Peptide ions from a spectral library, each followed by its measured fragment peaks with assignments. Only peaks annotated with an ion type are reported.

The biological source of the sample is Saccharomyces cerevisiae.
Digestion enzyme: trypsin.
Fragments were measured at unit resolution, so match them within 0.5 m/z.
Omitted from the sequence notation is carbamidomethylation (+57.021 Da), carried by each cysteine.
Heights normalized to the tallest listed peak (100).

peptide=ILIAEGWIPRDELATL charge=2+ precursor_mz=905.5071
```
233.2 27% y2
340.3 26% b3
383.3 8% a4
411.3 34% b4
512.4 12% a5
540.4 72% b5
541.4 20% b5 isotope
546.4 10% y5
597.4 55% b6
598.4 15% b6 isotope
754.0 17% b13^2
783.5 57% b7
789.5 35% b14^2
840.0 10% b15^2 or y15-H2O^2
849.0 8% y15^2
868.5 8% a8
914.5 100% y8
915.5 57% y8 isotope
1027.6 23% y9
1213.7 8% y10
1270.7 8% y11
```
Reliability: secure

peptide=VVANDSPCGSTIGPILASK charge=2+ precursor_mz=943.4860
```
305.2 16% y3
418.3 34% y4
499.3 48% b5
568.3 15% b6-H2O
586.3 54% b6
587.3 15% b6 isotope
628.4 20% y6
650.9 36% y13^2
685.5 100% y7
808.9 16% y16^2
844.5 29% y17^2
899.6 32% y9
1070.5 15% b11-H2O
1183.6 27% b12-H2O
```
Reliability: secure